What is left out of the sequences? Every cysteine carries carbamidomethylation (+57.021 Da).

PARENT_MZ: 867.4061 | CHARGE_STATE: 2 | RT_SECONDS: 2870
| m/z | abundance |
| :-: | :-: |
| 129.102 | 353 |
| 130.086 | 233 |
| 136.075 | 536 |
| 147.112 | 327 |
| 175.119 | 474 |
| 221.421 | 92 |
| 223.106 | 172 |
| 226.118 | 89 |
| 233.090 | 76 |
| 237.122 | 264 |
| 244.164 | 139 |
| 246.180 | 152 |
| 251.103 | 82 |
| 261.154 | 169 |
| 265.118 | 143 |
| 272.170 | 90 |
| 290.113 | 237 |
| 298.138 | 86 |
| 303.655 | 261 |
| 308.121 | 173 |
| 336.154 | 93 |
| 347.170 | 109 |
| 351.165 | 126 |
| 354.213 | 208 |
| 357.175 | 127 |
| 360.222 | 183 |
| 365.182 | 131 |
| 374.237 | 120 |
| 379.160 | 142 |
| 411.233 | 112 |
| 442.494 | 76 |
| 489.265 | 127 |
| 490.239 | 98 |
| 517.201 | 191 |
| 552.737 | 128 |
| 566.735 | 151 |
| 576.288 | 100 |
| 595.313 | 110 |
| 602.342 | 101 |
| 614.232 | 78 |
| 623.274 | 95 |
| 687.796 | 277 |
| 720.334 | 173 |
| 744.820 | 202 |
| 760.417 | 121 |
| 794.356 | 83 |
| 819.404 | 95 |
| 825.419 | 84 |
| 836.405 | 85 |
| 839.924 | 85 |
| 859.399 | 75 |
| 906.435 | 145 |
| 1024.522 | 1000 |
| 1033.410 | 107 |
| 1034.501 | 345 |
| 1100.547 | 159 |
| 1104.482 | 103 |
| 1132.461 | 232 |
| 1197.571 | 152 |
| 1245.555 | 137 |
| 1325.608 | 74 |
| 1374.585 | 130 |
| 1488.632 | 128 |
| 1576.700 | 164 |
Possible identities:
* AFDRHCN[Deamidated]MVLENVK, 85%
Formula: C73H116N22O23S2
Monoisotopic mass: 1732.8025 Da
Precursor error: -2.8 ppm
Intensity explained: 30%
Backbone bonds with an ion: 7 of 13
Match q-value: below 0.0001
Measured neutral mass: 1732.798 Da
Ions assigned:
y1-H2O 129.102
y1-NH3 130.086
y1 147.112
y2 246.180
int. LEN 357.175
y3 360.222
y4 489.265
b4 490.239
b8^2+ 517.201
b9^2+ 566.735
y5 602.342
b10^2+ 623.274
b11^2+ 687.796
b12^2+ 744.820
b13^2+ 794.356
b9 1132.461
b10 1245.555
b11 1374.585
b12 1488.632

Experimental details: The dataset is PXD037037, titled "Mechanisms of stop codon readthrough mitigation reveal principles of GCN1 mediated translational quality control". The study covers Caenorhabditis elegans and Homo sapiens. Enzymatic digestion was performed using trypsin. Spectra were recorded on Q Exactive HF using HCD fragmentation.